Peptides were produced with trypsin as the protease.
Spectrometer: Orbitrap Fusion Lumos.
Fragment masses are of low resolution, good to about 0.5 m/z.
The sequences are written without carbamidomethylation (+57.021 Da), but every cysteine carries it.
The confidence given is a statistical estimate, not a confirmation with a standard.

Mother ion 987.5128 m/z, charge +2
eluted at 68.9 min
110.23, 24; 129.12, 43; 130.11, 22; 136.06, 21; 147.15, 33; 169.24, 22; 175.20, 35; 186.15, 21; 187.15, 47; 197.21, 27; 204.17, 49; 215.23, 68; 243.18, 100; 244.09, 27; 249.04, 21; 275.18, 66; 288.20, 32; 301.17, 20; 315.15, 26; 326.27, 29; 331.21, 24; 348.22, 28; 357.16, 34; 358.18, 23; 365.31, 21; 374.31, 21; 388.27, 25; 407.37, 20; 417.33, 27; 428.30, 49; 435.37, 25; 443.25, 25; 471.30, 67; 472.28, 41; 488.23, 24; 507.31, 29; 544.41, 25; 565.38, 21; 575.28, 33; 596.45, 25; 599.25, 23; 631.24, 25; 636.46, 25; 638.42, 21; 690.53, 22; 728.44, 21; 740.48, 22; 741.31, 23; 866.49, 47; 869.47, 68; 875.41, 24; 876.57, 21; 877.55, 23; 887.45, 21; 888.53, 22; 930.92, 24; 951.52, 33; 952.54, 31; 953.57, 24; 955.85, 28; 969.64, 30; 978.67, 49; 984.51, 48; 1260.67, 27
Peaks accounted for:
y1: 147.15
y2: 204.17
y3: 275.18
y4: 374.31
y7: 740.48
y8: 869.47
y8++: 435.37
y9: 984.51
y11: 1260.67
y15++: 866.49
y16++: 930.92
b2: 243.18
b5: 599.25
b7: 877.55
y1-H2O: 129.12
y2-H2O: 186.15
y2-NH3: 187.15
a2: 215.23
a4: 443.25
y5 or b4: 471.30
precursor-H2O++: 978.67
imm. Y: 136.06
Candidate peptides:
* IELDQDYIDERLPVAGK, almost certain, 99%
Mods: none
Chemical formula: C87H140N22O30
Monoisotopic mass: 1973.0106 Da
Precursor mass error: +0.2 ppm
Intensity explained: 45%
Cleavages seen: 12 of 16
Neutral mass: 1973.011 Da